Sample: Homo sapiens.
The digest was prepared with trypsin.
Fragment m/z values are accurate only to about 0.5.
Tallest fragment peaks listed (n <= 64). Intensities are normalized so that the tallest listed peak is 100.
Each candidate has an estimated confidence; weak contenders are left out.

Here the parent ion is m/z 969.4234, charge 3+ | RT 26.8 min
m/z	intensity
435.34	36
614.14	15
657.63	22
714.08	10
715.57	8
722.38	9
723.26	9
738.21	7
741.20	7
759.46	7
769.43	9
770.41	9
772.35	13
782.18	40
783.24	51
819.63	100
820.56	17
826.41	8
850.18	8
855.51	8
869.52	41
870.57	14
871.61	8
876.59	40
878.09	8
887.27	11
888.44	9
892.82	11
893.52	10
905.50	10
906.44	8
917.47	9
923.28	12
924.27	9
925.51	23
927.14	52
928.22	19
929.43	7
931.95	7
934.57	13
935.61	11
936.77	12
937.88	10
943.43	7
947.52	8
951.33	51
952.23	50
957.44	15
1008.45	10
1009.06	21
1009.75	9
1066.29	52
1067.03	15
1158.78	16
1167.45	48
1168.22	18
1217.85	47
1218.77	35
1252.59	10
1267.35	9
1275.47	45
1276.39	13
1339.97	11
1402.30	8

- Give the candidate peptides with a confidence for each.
  NDQDTW[Oxidation]DYTNPNLSGQGDPGSNPNKR (good)

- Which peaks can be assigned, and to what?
  819.63 y16++, 1066.29 y20++, 927.14 y18++, 1167.45 y21++, 1217.85 y22++, 1275.47 y23++, 869.52 y8 or b15++, 876.59 y17++, 435.34 y8++, 657.63 y13++, 772.35 y7, 1008.45 y19++, 714.08 y14++, 715.57 y6

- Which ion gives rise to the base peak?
  m/z 819.63 is assigned as y16++, that is, the last 16 residues (PNLSGQGDPGSNPNKR), charge 2+.